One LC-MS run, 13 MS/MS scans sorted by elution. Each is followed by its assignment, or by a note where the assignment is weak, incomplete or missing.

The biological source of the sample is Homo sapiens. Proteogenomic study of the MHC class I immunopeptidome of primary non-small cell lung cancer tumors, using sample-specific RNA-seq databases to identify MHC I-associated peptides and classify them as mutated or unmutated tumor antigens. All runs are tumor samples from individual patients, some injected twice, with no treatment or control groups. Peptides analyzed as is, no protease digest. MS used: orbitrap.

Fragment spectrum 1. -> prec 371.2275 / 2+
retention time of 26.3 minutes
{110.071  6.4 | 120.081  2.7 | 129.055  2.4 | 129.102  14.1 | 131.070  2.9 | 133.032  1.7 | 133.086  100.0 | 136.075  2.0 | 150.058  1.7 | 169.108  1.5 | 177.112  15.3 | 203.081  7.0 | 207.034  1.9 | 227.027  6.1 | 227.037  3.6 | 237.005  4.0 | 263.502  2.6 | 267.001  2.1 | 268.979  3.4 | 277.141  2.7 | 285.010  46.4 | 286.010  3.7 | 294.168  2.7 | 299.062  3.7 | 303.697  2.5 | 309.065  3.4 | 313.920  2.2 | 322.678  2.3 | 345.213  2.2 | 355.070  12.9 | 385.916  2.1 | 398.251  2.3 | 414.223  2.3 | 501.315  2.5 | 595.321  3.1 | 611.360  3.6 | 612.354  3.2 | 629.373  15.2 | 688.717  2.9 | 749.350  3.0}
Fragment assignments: no ion series assigned
Interpretation: no confident match

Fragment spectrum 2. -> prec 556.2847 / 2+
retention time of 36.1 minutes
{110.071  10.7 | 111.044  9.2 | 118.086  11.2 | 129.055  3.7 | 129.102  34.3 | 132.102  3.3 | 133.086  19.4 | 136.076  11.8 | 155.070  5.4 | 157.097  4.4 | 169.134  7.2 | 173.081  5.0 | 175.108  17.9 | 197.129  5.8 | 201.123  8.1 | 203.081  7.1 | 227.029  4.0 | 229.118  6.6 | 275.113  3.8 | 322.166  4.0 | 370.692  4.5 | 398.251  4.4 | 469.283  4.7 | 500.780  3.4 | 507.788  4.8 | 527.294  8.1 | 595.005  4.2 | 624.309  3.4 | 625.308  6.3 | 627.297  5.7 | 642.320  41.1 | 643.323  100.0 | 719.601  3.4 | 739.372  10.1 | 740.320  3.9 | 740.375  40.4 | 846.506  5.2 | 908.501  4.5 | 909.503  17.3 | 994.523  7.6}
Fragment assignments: no ion series assigned
Interpretation: no peptide assigned

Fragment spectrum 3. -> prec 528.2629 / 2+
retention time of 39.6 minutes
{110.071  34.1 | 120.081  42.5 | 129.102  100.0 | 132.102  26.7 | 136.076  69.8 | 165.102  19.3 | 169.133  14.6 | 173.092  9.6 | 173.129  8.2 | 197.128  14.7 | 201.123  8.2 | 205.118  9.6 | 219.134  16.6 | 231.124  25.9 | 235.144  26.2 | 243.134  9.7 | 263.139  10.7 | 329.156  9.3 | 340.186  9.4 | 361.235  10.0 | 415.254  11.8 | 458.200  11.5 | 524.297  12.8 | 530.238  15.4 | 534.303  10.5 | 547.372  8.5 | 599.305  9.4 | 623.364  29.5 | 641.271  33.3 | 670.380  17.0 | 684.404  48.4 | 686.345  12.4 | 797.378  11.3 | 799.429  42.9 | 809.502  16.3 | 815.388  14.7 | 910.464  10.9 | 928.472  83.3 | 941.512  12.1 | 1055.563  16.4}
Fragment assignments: no ion series assigned
Interpretation: unidentified

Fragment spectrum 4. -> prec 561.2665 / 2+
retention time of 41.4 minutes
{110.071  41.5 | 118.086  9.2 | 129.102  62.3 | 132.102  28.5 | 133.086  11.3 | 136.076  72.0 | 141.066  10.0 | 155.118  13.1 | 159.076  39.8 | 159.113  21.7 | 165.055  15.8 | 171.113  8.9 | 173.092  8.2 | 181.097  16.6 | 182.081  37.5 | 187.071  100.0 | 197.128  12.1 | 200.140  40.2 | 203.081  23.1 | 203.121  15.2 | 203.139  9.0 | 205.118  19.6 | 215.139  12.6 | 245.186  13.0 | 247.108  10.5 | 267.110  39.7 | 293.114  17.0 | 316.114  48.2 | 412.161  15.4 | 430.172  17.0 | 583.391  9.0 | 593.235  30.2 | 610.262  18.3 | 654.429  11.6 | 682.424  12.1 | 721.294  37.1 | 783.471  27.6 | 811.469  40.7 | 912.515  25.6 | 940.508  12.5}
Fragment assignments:
y1 +L	132.10
y2 +A	203.14
b2 +HE	267.11
b3 +Y	430.17
b4 +Y	593.24
b5 +Q	721.29
b3-H2O	412.16
Imm-H	110.07
Imm-Y	136.08
Interpretation: HEYYQPTAL
Assignment confidence: fairly confident, 95%

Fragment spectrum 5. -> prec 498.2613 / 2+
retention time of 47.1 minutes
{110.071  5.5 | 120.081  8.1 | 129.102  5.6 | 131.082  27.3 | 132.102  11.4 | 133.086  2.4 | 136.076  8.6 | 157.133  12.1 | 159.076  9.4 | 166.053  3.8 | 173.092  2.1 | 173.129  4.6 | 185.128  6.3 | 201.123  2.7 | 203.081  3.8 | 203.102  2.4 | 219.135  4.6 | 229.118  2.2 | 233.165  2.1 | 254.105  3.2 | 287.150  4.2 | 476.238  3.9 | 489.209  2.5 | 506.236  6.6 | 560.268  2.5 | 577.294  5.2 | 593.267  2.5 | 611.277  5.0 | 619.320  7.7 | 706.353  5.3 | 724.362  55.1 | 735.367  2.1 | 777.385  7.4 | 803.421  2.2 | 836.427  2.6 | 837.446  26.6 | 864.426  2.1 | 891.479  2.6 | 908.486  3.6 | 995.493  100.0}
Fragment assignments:
y1 +L	132.10
y2 +S	219.14
y5 +RSD	577.29
y6 +F	724.36
y7 +I	837.45
y8 +A	908.49
b2 +SA	159.08
b7	777.39
b8 +S	864.43
y2-H2O	201.12
y5-NH3	560.27
y6-H2O	706.35
a2	131.08
a8	836.43
int AI-CO	157.13
int AI	185.13
int FRSD	506.24
Imm-F	120.08
Interpretation: SAIFRSDSL
Assignment confidence: fairly confident, 95%

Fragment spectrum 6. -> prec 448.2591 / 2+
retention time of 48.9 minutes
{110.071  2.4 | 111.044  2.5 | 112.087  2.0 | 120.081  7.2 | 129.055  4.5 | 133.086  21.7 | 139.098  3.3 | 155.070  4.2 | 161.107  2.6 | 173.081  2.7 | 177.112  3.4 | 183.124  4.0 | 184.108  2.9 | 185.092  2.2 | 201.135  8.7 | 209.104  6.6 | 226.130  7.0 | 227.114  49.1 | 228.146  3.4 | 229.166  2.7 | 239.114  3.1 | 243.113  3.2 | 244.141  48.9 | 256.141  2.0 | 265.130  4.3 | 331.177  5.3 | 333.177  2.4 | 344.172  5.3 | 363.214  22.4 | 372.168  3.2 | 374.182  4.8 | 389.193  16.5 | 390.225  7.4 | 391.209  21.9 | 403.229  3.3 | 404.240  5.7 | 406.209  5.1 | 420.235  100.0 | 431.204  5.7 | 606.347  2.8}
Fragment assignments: no ion series assigned
Interpretation: no confident match

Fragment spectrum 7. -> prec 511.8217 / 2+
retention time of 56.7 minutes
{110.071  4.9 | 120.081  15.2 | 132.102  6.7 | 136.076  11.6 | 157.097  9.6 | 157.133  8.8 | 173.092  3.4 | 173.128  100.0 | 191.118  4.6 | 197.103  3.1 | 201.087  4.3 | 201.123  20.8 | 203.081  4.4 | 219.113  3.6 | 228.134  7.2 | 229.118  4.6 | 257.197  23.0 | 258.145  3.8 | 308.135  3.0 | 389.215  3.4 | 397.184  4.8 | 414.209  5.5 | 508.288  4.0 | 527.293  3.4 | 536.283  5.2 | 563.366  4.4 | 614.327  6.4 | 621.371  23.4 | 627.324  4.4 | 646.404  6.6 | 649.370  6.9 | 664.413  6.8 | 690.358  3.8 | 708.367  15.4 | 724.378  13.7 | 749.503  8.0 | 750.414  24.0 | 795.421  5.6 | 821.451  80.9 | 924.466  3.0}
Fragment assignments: no ion series assigned
Interpretation: no peptide assigned

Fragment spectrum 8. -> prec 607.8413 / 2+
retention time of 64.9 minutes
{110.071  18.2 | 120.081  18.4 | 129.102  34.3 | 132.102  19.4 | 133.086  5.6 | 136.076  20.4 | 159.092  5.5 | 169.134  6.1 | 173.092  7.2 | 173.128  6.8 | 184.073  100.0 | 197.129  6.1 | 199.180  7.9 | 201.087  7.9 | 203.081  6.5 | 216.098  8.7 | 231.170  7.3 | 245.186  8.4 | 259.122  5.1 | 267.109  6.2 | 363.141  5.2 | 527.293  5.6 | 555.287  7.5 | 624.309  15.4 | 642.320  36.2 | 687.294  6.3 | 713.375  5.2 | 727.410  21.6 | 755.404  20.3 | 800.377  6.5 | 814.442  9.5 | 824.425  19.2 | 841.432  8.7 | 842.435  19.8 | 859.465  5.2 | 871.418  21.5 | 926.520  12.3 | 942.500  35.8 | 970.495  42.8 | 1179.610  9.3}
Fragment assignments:
y1 +L	132.10
y2 +L	245.19
b5	555.29
b6 +S	642.32
b7 +L	755.40
b8 +S	842.44
b9 +Q	970.50
b6-H2O	624.31
b8-H2O	824.43
a5	527.29
a7	727.41
a8	814.44
a9	942.50
Interpretation: REAPTSLSQLL
Assignment confidence: confident, 98%

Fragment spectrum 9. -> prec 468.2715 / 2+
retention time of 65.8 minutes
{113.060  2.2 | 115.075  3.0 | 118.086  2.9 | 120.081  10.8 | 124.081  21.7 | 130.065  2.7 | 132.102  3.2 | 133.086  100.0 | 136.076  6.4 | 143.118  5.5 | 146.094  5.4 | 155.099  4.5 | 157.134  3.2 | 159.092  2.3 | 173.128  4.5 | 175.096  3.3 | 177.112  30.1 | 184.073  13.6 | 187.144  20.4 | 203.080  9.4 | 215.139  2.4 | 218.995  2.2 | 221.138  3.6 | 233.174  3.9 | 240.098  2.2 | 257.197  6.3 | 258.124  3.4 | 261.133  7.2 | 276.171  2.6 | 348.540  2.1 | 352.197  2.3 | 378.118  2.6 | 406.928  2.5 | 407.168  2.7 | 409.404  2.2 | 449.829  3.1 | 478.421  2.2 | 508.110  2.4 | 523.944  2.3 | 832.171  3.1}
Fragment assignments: no ion series assigned
Interpretation: unknown

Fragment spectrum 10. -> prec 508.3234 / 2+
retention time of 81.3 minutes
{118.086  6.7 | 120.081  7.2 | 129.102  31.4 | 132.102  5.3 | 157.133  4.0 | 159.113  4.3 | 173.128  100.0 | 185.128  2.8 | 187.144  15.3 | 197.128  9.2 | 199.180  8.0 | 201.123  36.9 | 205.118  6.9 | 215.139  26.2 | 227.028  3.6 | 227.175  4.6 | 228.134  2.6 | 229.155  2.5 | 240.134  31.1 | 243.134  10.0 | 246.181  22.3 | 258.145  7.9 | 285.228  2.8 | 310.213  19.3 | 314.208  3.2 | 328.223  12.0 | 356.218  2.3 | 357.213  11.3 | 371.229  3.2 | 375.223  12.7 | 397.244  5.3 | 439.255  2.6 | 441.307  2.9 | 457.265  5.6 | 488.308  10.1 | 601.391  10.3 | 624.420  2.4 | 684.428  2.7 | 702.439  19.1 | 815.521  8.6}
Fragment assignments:
y1 +V	118.09
y2 +K	246.18
y3 +E	375.22
y4 +I	488.31
y5 +L	601.39
y6 +T	702.44
y7 +I	815.52
b2 +SL	201.12
b3 +I	314.21
y2-NH3	229.16
y3-H2O	357.21
y6-H2O	684.43
b4-H2O	397.24
a2	173.13
int IT-CO	187.14
int IT-H2O	197.13
int LI-CO	199.18
int IT	215.14
int LI	227.18
int EK-H2O	240.13
int IE	243.13
int EK	258.15
int LIT-H2O	310.21
int LIT	328.22
int LIE	356.22
int IEK	371.23
int LITL	441.31
int TLIE	457.27
Interpretation: SLITLIEKV
Assignment confidence: confident, 98%

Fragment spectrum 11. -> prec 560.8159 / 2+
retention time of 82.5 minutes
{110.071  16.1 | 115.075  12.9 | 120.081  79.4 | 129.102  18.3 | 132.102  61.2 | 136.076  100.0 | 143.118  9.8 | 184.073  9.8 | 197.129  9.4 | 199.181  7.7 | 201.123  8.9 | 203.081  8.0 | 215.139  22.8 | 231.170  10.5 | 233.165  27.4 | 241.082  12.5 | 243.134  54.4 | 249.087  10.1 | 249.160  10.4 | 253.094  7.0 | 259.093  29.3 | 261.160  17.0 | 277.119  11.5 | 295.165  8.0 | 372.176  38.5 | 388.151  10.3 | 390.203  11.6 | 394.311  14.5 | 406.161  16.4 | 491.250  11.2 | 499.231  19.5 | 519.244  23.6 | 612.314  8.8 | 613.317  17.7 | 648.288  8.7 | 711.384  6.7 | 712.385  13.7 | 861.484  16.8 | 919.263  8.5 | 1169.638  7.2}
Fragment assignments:
y1 +I	132.10
b2 +EL	243.13
b3 +E	372.18
b4 +F	519.24
a2	215.14
a4	491.25
int LEF	390.20
Imm-F	120.08
Interpretation: ELEFITKQI
Assignment confidence: doubtful, 25%
Other candidates: EFLTKELALG (doubtful, 5%)

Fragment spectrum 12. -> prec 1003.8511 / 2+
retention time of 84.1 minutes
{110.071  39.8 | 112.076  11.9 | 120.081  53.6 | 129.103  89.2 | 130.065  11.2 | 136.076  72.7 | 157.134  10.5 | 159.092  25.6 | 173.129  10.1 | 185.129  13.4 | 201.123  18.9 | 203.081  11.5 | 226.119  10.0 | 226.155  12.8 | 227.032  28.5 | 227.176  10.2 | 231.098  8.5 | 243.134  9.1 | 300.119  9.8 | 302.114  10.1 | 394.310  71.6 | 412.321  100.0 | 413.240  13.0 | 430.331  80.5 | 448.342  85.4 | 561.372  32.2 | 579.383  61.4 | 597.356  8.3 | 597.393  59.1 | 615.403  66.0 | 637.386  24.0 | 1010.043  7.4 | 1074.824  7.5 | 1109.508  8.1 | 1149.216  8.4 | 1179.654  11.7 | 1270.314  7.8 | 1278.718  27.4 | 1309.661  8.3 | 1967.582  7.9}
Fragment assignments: no ion series assigned
Interpretation: unassigned

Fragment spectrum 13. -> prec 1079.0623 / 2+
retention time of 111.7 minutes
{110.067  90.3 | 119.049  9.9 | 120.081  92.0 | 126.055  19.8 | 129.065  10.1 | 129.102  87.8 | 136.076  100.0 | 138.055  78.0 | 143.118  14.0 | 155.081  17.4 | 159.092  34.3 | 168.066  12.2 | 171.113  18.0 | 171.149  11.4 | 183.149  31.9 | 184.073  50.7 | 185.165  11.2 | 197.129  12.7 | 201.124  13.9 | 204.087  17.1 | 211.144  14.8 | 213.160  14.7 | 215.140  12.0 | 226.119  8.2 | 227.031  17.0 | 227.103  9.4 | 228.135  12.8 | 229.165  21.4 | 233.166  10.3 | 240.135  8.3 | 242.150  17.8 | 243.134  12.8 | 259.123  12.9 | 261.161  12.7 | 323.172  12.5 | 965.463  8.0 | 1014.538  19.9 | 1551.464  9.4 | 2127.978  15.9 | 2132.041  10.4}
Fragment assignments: no ion series assigned
Interpretation: unassigned